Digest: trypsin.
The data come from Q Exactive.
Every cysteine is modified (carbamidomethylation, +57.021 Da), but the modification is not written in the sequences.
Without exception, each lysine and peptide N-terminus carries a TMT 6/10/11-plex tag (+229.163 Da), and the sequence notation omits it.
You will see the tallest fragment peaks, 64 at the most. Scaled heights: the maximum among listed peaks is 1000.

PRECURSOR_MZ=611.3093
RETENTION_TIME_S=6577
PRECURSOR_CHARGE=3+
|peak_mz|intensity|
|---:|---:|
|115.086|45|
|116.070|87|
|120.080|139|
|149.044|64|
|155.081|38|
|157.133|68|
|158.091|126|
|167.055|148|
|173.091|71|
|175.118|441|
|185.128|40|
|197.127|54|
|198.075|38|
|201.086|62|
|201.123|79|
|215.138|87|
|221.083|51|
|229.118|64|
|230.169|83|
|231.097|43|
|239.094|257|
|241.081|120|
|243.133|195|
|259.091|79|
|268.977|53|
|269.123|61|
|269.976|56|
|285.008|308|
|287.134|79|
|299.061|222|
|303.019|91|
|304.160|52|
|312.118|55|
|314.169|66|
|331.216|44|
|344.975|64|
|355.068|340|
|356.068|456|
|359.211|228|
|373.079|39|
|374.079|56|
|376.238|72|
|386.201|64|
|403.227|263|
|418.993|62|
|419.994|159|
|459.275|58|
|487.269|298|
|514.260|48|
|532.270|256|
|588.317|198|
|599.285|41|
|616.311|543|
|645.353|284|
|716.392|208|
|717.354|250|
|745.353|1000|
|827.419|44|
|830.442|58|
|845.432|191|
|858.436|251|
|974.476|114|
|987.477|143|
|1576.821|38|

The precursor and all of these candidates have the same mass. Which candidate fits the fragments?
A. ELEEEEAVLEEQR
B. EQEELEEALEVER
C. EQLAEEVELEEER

B fits best. Matches among the b and y ions: 2 for A, 14 for B and 4 for C.

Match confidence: confident, 99%
Peak assignments:
  175.118 y1
  304.160 y2
  403.227 y3
  532.270 y4
  645.353 y5
  716.392 y6
  845.432 y7
  974.476 y8
  359.211 b1
  487.269 b2
  616.311 b3
  745.353 b4
  858.436 b5
  987.477 b6
  158.091 y1-NH3
  287.134 y2-NH3
  386.201 y3-NH3
  514.260 y4-H2O
  827.419 y7-H2O
  599.285 b3-NH3
  331.216 a1
  459.275 a2
  588.317 a3
  717.354 a4
  830.442 a5
  157.133 int. AL-CO
  173.091 int. EA-CO
  185.128 int. AL
  201.086 int. EA
  201.123 int. EV-CO
  215.138 int. EL-CO
  229.118 int. EV
  231.097 int. EE-CO
  241.081 int. EE-H2O
  243.133 int. EL
  259.091 int. EE
  314.169 int. EAL
  230.169 whole tag